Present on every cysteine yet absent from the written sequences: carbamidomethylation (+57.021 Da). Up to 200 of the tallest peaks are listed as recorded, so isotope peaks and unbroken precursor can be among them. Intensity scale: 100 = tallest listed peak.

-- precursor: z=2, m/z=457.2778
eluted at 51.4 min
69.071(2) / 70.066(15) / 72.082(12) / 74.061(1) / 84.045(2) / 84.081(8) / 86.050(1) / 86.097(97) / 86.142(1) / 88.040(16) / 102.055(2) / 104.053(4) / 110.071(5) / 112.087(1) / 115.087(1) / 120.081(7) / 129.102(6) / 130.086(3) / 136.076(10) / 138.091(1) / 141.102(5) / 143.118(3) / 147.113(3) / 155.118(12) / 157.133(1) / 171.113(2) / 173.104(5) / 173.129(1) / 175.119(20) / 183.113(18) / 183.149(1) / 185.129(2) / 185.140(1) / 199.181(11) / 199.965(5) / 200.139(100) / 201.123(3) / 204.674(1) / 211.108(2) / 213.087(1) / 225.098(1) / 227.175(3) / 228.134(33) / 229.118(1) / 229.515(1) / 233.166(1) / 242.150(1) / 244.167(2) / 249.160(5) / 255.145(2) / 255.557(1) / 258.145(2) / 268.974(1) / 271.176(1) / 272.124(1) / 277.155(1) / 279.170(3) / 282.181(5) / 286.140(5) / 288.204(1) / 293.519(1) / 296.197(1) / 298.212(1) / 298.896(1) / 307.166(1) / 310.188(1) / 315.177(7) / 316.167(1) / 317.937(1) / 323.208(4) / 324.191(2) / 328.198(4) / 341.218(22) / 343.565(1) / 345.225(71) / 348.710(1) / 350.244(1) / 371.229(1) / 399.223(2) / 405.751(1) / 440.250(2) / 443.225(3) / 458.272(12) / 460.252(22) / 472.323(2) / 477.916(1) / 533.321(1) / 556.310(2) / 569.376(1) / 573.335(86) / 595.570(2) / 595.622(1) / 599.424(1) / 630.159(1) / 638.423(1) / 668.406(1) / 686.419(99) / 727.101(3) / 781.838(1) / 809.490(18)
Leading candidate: NLIIDGLR
Certainty: very high, 99%
Modifications: none
Elemental formula: C40H72N12O12
Precursor mass error: +1.9 ppm
Intensity explained: 73%
Measured neutral mass: 912.541 Da
Order not fixed by the main ion series: N1-L2
Ion assignments: Imm-L/I at 86.097 | Imm-D at 88.040 | Imm-R-NH3 at 112.087 | internal-GL-CO at 143.118 | internal-GL at 171.113 | y1 at 175.119 | internal-LI-CO at 199.181 | a2 at 200.139 | internal-ID-CO at 201.123 | b2-NH3 at 211.108 | internal-LI at 227.175 | b2 at 228.134 | internal-ID at 229.118 | y2-NH3 at 271.176 | internal-IDG at 286.140 | y2 at 288.204 | b3-H2O at 323.208 | b3-NH3 at 324.191 | y3-NH3 at 328.198 | b3 at 341.218 | y3 at 345.225 | internal-IIDG at 399.223 | y4-NH3 at 443.225 | y4 at 460.252 | y5-NH3 at 556.310 | y5 at 573.335 | y6-H2O at 668.406 | y6 at 686.419

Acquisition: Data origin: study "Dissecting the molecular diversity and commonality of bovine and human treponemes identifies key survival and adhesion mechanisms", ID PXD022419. Proteins were subjected to digestion with trypsin. Acquired on Q Exactive.